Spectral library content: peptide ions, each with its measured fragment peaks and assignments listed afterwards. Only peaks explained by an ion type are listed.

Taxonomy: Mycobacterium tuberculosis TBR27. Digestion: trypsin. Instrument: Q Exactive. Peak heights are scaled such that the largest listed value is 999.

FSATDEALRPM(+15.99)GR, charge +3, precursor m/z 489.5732
120.081 999 imm F
175.119 80 y1
207.113 319 a2
217.098 159 b2-H2O
235.105 95 b2
245.077 42 internal DE
288.134 34 b3-H2O
376.729 76 y7-CH4SO++
408.728 62 y7++
412.231 99 y4-CH4SO
441.251 277 y8-CH4SO++
473.250 125 y8++
476.226 67 y4
498.764 94 y9-CH4SO++
530.763 68 y9++
549.289 230 y10-CH4SO++
581.288 141 y10++
584.807 588 y11-CH4SO++
616.806 285 y11++
628.323 611 y12-CH4SO++
651.320 58 y12-H2O++
660.322 314 y12++
728.391 30 y6-NH3
Confidence: very high

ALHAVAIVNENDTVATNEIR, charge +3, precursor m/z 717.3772
143.118 52 internal AV-CO
157.134 53 a2
171.113 48 internal AV
173.128 62 internal TV-CO
175.119 184 y1
201.124 48 internal TV
209.103 47 internal HA
214.118 77 internal VN
216.098 60 internal TN
226.082 98 internal NE-H2O
244.093 144 internal NE
288.202 222 y2
322.187 195 b3
379.209 77 internal HAVA
393.225 189 b4
492.293 275 b5
531.293 99 y4
563.329 402 b6
632.335 322 y5
648.417 52 a7
676.414 390 b7
685.360 80 y6-H2O
686.351 52 y6-NH3
703.373 999 y6
775.483 216 b8
802.440 348 y7
903.488 235 y8
1018.525 115 y9
1132.565 65 y10
Confidence: very high

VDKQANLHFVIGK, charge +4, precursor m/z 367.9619
120.081 319 imm F
129.102 999 y1-H2O
130.086 243 y1-NH3
147.113 206 y1
186.123 184 y2-H2O
187.108 115 a2
204.134 618 y2
219.149 122 internal FV-CO
244.129 116 internal DK
247.144 110 internal FV
285.134 90 internal HF
317.218 383 y3
350.712 129 y6++
416.286 211 y4
418.915 73 y11+++
499.791 100 y9++
555.312 247 y10-NH3++
563.355 264 y5
700.415 173 y6
Confidence: very high

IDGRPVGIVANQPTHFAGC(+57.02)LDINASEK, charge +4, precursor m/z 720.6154
129.102 124 y1-H2O
147.113 118 y1
171.112 113 internal GI
186.087 131 internal AN
201.123 141 a2
258.145 108 a3
363.186 266 y3
404.737 173 b8++
434.225 377 y4
454.271 106 b9++
548.267 214 y5
661.350 204 y6
695.383 552 b7
776.376 250 y7
777.367 244 y7 iso1
780.472 295 a8
808.467 999 b8
830.394 182 y15++
830.889 338 y15++ iso1
889.459 130 y8
907.538 314 b9
1106.505 154 y10
1177.554 155 y11
1324.632 114 y12
Confidence: very high

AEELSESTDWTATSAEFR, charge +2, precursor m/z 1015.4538
173.092 347 a2
175.119 162 y1
199.072 97 internal SE-H2O
201.087 999 b2
215.139 78 internal EL-CO
217.082 94 internal SE
243.134 101 internal EL
259.092 202 internal EE
304.112 70 internal SES
322.187 408 y2
330.130 879 b3
372.179 89 internal EEL
443.212 137 b4
451.231 133 y3
522.268 160 y4
530.247 74 b5
609.299 408 y5
641.275 71 b6-H2O
710.348 447 y6
781.381 562 y7
882.430 690 y8
1068.509 593 y9
1183.535 372 y10
1284.584 365 y11
1371.616 529 y12
1500.658 191 y13
1587.693 332 y14
Confidence: very high